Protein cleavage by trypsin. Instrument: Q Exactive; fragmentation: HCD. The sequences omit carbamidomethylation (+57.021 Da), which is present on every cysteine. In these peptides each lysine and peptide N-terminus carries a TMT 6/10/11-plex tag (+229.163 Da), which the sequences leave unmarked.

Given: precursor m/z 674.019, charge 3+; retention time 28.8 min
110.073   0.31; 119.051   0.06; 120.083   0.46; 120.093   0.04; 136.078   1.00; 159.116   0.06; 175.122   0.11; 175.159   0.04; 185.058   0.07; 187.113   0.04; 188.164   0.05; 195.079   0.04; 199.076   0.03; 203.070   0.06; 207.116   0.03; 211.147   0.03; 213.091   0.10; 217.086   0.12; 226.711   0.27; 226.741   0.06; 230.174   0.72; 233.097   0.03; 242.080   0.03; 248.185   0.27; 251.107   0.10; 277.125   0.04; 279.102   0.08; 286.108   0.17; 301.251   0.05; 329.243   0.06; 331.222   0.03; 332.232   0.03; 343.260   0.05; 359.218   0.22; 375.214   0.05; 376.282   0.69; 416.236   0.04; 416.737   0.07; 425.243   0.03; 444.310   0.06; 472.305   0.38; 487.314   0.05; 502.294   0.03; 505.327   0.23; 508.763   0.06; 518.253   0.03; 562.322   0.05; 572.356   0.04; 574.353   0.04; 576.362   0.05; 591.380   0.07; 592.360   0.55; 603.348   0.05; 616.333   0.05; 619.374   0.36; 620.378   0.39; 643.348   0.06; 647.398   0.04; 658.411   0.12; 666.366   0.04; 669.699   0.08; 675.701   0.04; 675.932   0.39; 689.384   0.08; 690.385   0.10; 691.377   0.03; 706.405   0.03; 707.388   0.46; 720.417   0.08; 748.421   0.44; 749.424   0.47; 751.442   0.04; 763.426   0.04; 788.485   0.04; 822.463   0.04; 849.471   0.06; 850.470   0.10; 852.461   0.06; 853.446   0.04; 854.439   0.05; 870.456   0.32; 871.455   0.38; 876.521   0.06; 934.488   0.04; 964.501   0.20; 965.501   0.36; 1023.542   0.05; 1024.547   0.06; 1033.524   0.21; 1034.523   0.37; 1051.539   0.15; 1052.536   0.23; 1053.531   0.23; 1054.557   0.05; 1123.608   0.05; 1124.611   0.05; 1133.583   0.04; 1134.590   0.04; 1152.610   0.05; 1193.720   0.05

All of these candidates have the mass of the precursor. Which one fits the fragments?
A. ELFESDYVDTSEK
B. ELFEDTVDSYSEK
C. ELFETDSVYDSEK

ELFETDSVYDSEK, choice C.

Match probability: 0.99
Ion assignments: 376.282 [y(1)], 505.327 [y(2)], 592.360 [y(3)], 707.388 [y(4)], 870.456 [y(5)], 359.218 [b(1)], 472.305 [b(2)], 619.374 [b(3)], 748.421 [b(4)], 849.471 [b(5)], 964.501 [b(6)], 1051.539 [b(7)], 487.314 [y(2)-H2O], 574.353 [y(3)-H2O], 689.384 [y(4)-H2O], 1033.524 [b(7)-H2O], 331.222 [a(1)], 444.310 [a(2)], 591.380 [a(3)], 720.417 [a(4)], 1023.542 [a(7)], 159.116 [SV-CO internal], 185.058 [DS-H2O internal], 187.113 [SV internal], 199.076 [TD-H2O internal], 203.070 [DS internal], 217.086 [TD internal], 251.107 [YD-CO internal], 277.125 [FE internal], 279.102 [YD internal], 120.083 [immonium F], 136.078 [immonium Y], 230.174 [cleaved tag], 1024.547 [a(7) 13C]